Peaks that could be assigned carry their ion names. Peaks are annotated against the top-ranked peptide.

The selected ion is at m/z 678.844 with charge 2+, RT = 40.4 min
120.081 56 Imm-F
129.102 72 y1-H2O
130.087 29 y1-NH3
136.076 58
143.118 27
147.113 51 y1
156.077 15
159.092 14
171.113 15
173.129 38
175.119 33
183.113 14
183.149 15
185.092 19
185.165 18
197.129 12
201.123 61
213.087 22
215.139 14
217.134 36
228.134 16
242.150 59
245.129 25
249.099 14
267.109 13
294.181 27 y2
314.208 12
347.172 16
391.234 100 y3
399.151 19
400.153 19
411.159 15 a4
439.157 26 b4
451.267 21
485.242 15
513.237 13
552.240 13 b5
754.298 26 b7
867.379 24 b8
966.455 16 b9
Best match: DEGHLSDIVPFK
Confidence: 99%
Runners-up: none
Share of listed intensity explained: 41% | Protein match: Trifunctional enzyme subunit beta, mitochondrial (Hadhb, Q99JY0) | Residues: 258-269 | Termini: one end was not made by the enzyme

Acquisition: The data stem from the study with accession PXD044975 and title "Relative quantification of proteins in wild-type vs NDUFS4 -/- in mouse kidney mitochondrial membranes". Organism of origin: Mus musculus. Sample conditions: material: kidney mitochondrial membranes; genotype: wild type; health: healthy; time: age 4-5 weeks. Digestion of the proteins employed trypsin. How were the spectra acquired? On Q Exactive HF, using HCD.